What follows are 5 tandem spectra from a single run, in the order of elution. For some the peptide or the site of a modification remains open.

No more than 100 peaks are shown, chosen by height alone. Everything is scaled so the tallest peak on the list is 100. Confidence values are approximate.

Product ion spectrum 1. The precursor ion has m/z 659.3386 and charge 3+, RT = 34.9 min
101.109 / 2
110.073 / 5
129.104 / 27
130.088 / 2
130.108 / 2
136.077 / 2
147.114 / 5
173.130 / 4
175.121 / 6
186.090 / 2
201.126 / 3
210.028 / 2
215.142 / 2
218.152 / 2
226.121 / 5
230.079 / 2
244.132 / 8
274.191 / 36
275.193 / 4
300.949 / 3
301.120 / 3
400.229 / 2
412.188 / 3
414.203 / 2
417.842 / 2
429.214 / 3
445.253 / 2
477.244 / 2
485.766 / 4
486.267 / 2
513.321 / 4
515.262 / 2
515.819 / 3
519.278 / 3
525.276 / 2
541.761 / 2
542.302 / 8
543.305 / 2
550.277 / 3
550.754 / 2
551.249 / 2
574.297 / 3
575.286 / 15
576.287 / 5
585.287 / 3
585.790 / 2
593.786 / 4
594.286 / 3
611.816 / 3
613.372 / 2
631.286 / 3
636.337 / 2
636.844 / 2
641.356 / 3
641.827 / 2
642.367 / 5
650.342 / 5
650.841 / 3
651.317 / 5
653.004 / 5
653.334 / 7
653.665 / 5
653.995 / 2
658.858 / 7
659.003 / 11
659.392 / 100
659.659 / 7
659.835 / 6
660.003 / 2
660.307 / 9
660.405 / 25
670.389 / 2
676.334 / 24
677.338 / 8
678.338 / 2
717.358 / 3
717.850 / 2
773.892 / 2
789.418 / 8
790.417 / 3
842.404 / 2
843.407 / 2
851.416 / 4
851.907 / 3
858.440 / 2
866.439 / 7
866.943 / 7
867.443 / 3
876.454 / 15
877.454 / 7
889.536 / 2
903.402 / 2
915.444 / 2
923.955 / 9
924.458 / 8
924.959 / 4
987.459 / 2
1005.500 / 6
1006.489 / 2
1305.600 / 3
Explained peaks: [(274.191, "y2"), (676.334, "y6"), (876.454, "y8"), (575.286, "y5"), (659.003, "parent^3+"), (923.955, "y17^2+"), (244.132, "b2"), (924.458, "y17^2+ iso1"), (789.418, "y7"), (542.302, "b5"), (677.338, "y6 iso1"), (866.439, "y16^2+"), (866.943, "y16^2+ iso1"), (653.334, "parent-NH3^3+"), (877.454, "y8 iso1"), (1005.500, "y9"), (175.121, "y1"), (226.121, "b2-H2O"), (653.665, "parent-NH3^3+ iso1"), (650.342, "b12^2+"), (576.287, "y5 iso1"), (653.004, "parent-H2O^3+"), (173.130, "internal SL-CO"), (851.416, "b16^2+"), (485.766, "b9^2+"), (593.786, "b11^2+"), (924.959, "y17^2+ iso2"), (275.193, "y2 iso1"), (585.287, "b11-NH3^2+"), (301.120, "internal N(deam)GQ"), (201.126, "internal SL"), (867.443, "y16^2+ iso2"), (550.277, "b10^2+"), (650.841, "b12^2+ iso1"), (594.286, "b11^2+ iso1"), (1305.600, "y12"), (429.214, "b4"), (790.417, "y7 iso1"), (717.358, "y13^2+"), (412.188, "b4-NH3"), (915.444, "y17-NH3^2+"), (215.142, "internal LT"), (541.761, "b10-NH3^2+"), (186.090, "internal GQ"), (842.404, "b16-H2O^2+"), (670.389, "b6"), (414.203, "internal N(deam)GQL"), (525.276, "b5-NH3"), (678.338, "y6 iso2"), (653.995, "parent-NH3^3+ iso2"), (773.892, "y14^2+"), (486.267, "b9^2+ iso1"), (585.790, "b11-NH3^2+ iso1"), (543.305, "b5 iso1"), (641.827, "b12-NH3^2+"), (858.440, "y8-H2O"), (101.109, "a1"), (230.079, "internal DN"), (477.244, "b9-NH3^2+")]
First choice: KN(deam)GQLKDNAESLTGEDVR selected as M+1 [fairly confident, 90%]
Modifications: deamidation on N2
Explained intensity: 53%

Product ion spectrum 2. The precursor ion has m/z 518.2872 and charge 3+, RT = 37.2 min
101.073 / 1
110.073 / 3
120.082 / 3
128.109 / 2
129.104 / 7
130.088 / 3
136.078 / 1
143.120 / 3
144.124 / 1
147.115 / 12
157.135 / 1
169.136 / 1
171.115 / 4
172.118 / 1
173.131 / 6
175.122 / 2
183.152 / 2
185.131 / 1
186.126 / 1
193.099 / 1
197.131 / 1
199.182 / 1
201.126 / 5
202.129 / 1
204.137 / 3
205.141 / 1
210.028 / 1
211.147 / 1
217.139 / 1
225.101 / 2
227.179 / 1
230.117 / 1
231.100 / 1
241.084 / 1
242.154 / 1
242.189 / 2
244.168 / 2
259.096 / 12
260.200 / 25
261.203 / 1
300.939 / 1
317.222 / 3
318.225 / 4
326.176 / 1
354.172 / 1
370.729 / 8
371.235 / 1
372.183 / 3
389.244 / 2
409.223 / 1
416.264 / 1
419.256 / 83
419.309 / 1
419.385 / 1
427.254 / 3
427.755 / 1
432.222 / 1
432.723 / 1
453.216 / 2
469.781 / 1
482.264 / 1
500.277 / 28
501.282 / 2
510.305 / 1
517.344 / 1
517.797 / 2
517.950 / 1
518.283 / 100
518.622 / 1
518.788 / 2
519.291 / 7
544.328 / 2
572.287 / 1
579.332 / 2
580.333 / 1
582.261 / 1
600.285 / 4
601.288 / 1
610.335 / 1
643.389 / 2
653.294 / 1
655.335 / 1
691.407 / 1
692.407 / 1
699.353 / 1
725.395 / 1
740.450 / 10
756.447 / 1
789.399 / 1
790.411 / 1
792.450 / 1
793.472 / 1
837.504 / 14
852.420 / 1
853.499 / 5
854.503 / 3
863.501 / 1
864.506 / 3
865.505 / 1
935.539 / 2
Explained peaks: [(518.283, "parent^3+ iso1"), (147.115, "y1"), (129.104, "y1-H2O"), (853.499, "y7"), (600.285, "b5"), (110.073, "H immonium"), (427.254, "y7^2+"), (120.082, "F immonium"), (130.088, "y1-NH3"), (854.503, "y7 iso1"), (453.216, "b4"), (244.168, "y2"), (225.101, "b2"), (935.539, "y8-NH3"), (427.755, "y7^2+ iso1"), (601.288, "b5 iso1"), (699.353, "b6"), (756.447, "y6"), (572.287, "a5"), (517.950, "parent^3+"), (518.622, "parent^3+ iso2")]
First choice: HSVEFVPLNREPK selected as M+1 [fairly confident, 90%]
Modifications: none
Explained intensity: 35%
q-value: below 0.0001

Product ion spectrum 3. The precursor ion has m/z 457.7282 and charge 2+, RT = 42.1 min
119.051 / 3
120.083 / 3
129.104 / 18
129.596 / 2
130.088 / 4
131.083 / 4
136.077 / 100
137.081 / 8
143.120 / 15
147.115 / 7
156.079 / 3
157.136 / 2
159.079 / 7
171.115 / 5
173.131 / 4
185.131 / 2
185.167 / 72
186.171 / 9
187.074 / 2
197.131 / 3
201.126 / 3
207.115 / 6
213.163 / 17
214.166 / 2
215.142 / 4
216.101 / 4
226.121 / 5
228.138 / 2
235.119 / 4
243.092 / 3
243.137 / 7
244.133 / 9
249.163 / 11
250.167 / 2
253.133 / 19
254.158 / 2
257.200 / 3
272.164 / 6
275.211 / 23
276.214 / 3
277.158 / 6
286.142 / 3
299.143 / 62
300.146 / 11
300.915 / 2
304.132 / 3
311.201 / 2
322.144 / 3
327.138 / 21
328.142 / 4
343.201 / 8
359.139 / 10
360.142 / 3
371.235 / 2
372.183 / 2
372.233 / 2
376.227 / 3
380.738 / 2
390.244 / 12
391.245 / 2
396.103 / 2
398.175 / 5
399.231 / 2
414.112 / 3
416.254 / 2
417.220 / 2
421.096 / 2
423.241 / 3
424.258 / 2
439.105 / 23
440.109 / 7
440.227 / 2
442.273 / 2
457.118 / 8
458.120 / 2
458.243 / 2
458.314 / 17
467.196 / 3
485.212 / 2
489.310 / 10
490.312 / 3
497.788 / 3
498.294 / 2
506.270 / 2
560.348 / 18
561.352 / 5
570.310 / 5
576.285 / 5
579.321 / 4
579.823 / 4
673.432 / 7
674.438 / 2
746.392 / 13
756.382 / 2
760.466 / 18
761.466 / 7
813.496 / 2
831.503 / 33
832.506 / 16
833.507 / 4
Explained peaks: [(327.138, "b4-H2O"), (253.133, "y2"), (159.079, "b2"), (570.310, "y5"), (131.083, "a2"), (328.142, "b4-H2O iso1"), (216.101, "b3"), (156.079, "y1"), (120.083, "F immonium"), (423.241, "y4"), (756.382, "y7")]
First choice: TGGEFGLPH [leaning, 75%]

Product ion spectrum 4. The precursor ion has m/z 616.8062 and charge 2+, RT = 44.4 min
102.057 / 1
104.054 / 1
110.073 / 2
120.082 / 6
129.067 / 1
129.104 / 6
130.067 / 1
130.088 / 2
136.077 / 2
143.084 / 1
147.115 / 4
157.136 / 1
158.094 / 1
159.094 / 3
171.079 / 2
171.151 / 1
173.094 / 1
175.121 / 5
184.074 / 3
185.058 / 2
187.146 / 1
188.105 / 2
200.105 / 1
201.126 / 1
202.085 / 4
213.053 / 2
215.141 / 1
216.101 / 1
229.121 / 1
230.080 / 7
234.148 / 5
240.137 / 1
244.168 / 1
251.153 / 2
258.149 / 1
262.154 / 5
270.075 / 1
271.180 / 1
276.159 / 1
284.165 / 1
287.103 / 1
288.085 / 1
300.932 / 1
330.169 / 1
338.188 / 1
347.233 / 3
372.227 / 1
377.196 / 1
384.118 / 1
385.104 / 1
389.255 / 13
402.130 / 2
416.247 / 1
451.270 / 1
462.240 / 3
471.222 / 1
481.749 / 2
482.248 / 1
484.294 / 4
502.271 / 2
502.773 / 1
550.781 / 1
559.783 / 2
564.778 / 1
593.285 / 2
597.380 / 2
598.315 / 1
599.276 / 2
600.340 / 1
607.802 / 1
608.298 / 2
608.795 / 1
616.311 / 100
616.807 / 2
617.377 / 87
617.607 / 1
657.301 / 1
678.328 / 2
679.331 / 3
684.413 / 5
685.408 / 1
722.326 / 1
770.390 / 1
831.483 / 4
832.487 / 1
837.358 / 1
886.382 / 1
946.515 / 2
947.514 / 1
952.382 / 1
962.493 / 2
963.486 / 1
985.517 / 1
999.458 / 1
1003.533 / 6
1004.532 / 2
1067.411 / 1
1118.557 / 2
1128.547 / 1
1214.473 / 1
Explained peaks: [(230.080, "b2"), (129.104, "y1-H2O"), (120.082, "F immonium"), (1003.533, "y9"), (684.413, "y6"), (234.148, "y2"), (202.085, "a2"), (831.483, "y7"), (147.115, "y1"), (484.294, "y4"), (347.233, "y3"), (1004.532, "y9 iso1"), (130.088, "y1-NH3"), (402.130, "b4"), (616.807, "parent^2+"), (597.380, "y5"), (559.783, "y10^2+"), (502.271, "y9^2+"), (946.515, "y8"), (110.073, "H immonium"), (251.153, "internal LH"), (608.298, "parent-NH3^2+"), (1118.557, "y10"), (213.053, "b2-NH3"), (385.104, "b4-NH3"), (832.487, "y7 iso1"), (288.085, "internal DGD"), (270.075, "b3-NH3"), (338.188, "internal SLH"), (416.247, "y7^2+"), (201.126, "internal SL"), (287.103, "b3"), (451.270, "internal SLHL"), (886.382, "b8"), (947.514, "y8 iso1"), (608.795, "parent-NH3^2+ iso1"), (502.773, "y9^2+ iso1"), (550.781, "y10-H2O^2+"), (607.802, "parent-H2O^2+"), (384.118, "b4-H2O"), (999.458, "b9"), (985.517, "y9-H2O")]
First choice: NDGDFSLHLSK [confident, 99%]
Modifications: none
Precursor mass error: +11.8 ppm
Explained intensity: 26%
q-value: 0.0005
Organism: Leuconostoc gelidum

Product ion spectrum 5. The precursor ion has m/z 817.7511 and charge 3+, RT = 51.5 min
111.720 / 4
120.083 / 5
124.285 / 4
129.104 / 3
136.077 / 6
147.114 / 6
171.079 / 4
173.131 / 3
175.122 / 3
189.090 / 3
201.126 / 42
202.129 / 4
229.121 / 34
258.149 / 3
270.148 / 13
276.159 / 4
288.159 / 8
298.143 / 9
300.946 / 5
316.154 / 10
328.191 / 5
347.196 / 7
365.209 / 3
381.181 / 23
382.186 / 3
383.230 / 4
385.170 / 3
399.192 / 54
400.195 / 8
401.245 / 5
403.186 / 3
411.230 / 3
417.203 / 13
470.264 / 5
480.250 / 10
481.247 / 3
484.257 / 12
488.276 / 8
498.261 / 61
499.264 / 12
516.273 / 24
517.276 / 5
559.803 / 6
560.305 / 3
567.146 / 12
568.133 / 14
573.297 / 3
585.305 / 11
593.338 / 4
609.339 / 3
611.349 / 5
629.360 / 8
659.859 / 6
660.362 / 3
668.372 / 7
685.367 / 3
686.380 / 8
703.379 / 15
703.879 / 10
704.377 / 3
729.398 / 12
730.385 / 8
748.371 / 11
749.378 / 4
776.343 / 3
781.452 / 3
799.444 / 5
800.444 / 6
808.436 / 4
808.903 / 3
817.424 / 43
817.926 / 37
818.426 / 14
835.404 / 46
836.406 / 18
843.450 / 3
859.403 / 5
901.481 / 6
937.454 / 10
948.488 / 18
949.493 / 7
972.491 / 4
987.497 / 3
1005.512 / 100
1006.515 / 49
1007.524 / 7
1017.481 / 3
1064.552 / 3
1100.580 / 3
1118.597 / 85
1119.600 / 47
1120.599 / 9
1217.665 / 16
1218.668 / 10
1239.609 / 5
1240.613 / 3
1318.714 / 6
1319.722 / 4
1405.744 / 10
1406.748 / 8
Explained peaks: [(1005.512, "b8-H2O"), (1006.515, "b8-H2O iso1"), (729.398, "y7"), (1007.524, "b8-H2O iso2"), (800.444, "y8"), (901.481, "y9"), (136.077, "Y immonium"), (120.083, "F immonium"), (1239.609, "b10"), (1240.613, "b10 iso1"), (1064.552, "y10"), (175.122, "y1"), (365.209, "y7^2+")]
First choice: RLYAYLDQSEFYTAPVEASAR selected as M+1 [tentative, 50%]

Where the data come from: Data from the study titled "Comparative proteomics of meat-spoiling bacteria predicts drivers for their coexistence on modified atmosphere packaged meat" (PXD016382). Experimental condition: material: bacterial cells; medium: meat simulation medium; time: exponential growth phase. The protein sample was treated with trypsin for digestion. Mass spectrometer Q Exactive HF-X, fragmentation HCD.